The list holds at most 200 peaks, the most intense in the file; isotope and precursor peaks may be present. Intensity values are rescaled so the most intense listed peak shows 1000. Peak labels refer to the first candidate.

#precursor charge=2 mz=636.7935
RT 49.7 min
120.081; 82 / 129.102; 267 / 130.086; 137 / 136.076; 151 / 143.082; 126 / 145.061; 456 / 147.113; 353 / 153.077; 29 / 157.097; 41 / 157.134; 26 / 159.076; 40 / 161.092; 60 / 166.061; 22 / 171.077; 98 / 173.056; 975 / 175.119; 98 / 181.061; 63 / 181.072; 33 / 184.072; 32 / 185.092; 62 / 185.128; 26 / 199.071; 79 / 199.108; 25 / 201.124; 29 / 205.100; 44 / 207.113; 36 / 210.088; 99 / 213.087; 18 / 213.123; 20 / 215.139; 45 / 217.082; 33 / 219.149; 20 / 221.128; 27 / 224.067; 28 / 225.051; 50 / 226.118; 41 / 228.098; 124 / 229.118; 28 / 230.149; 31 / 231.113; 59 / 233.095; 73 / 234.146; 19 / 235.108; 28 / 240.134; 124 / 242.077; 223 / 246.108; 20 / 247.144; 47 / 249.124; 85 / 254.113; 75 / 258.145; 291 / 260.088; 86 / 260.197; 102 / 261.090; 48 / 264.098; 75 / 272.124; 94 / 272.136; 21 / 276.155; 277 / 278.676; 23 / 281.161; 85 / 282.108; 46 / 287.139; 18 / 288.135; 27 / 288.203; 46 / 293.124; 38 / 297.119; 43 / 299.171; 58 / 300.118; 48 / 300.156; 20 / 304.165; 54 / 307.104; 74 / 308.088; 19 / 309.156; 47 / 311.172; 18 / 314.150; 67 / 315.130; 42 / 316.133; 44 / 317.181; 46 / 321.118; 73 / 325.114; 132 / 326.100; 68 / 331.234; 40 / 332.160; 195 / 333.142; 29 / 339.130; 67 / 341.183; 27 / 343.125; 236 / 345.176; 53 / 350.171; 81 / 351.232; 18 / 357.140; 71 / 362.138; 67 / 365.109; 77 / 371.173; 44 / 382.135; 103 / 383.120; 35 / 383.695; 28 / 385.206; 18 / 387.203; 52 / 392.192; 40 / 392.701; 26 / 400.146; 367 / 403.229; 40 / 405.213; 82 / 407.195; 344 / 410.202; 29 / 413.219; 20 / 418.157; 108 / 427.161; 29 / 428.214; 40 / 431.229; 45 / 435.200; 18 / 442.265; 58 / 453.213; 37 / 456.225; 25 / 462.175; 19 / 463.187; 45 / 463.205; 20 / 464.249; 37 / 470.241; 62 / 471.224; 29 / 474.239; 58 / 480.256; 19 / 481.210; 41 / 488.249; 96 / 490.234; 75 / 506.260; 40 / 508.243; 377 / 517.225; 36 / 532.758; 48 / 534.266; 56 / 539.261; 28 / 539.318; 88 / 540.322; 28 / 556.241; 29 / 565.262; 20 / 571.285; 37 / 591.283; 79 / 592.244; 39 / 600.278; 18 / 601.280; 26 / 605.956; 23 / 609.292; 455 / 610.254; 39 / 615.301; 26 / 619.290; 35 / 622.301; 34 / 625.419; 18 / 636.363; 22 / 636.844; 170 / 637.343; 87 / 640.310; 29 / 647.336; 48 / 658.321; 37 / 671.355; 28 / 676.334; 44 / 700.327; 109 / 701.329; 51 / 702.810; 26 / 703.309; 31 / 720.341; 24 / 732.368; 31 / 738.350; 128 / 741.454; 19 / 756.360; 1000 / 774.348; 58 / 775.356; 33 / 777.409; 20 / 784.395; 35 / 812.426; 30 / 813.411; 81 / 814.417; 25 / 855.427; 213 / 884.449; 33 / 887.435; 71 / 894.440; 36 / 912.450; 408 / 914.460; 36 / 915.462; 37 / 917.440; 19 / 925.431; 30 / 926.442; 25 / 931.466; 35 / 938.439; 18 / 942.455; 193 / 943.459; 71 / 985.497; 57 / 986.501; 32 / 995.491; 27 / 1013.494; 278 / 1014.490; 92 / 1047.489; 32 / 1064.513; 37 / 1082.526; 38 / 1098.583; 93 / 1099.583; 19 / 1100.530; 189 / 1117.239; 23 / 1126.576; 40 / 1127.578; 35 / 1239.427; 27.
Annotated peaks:
  147.113 y_1
  276.155 y_2
  407.195 y_3
  508.243 y_4
  609.292 y_5
  756.360 y_6
  855.427 y_7
  428.214 y_7++
  912.450 y_8
  1013.494 y_9
  1100.530 y_10
  173.056 b_1
  260.088 b_2
  418.157 b_4
  517.225 b_5
  129.102 y_1-H2O
  130.086 y_1-NH3
  258.145 y_2-H2O
  490.234 y_4-H2O
  591.283 y_5-H2O
  738.350 y_6-H2O
  894.440 y_8-H2O
  995.491 y_9-H2O
  1082.526 y_10-H2O
  242.077 b_2-H2O
  343.125 b_3-H2O
  400.146 b_4-H2O
  145.061 a_1
  333.142 a_3
  157.097 int GV
  159.076 int TG
  205.100 int TM-CO
  219.149 int VF-CO
  221.128 int FT-CO
  228.098 int STG-H2O
  231.113 int FT-H2O
  233.095 int TM
  246.108 int STG
  247.144 int VF
  249.124 int FT
  261.090 int ME
  304.165 int GVF
  332.160 int FTT-H2O
  345.176 int STGV
  350.171 int FTT
  362.138 int TME
  405.213 int TGVF
  463.187 int TTME
  481.210 int FTTM
  120.081 immonium F
  1014.490 y_9 M+1
Peptide: [Carbamyl]-ESTGVFTTMEK (near certain, 99%)
Formula: C53H85N13O21S | Precursor error: +1.6 ppm | Intensity explained: 56% | Bonds covered: 10 of 10 | From protein: Glyceraldehyde-3-phosphate dehydrogenase (GAPDH, P04406) | Protein's organism: Homo sapiens

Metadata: The sample comes from Homo sapiens. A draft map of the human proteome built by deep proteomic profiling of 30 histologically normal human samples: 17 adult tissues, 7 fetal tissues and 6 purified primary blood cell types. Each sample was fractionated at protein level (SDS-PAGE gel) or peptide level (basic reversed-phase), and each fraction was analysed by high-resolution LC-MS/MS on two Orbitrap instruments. Experimental condition: clinical group: histologically normal; time: adult; material: monocytes; extract: basic reversed-phase peptide fractionation; method: basic reversed-phase fractionation, LTQ Orbitrap Elite; fraction: 22. Fragmented using HCD.